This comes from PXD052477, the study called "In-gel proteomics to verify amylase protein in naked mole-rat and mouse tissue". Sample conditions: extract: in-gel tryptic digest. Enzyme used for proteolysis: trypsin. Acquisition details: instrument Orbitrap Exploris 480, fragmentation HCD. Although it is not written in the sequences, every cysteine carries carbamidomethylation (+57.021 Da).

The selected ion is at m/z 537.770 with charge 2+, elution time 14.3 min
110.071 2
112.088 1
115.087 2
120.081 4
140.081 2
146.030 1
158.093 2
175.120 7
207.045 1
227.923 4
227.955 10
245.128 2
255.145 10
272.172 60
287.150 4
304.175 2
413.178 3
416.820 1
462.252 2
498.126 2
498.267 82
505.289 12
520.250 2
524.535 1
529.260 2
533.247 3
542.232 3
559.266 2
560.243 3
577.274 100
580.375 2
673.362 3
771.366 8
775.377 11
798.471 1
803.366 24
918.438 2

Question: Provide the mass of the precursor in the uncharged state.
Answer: M = (m/z − 1.00728) × 2 = 1073.525 Da.

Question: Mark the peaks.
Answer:
577.274 → b(5)
498.267 → y(4)
272.172 → y(2)
803.366 → b(7)
775.377 → a(7)
255.145 → y(2)-NH3
771.366 → y(7)
175.120 → y(1)
120.081 → immonium F
287.150 → b(2)-NH3
560.243 → b(5)-NH3
304.175 → b(2)
559.266 → b(5)-H2O
529.260 → precursor-NH3²⁺
462.252 → b(4)
158.093 → y(1)-NH3
112.088 → immonium R-NH3

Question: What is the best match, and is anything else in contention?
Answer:
#1 FRGTDPEPR (0.99)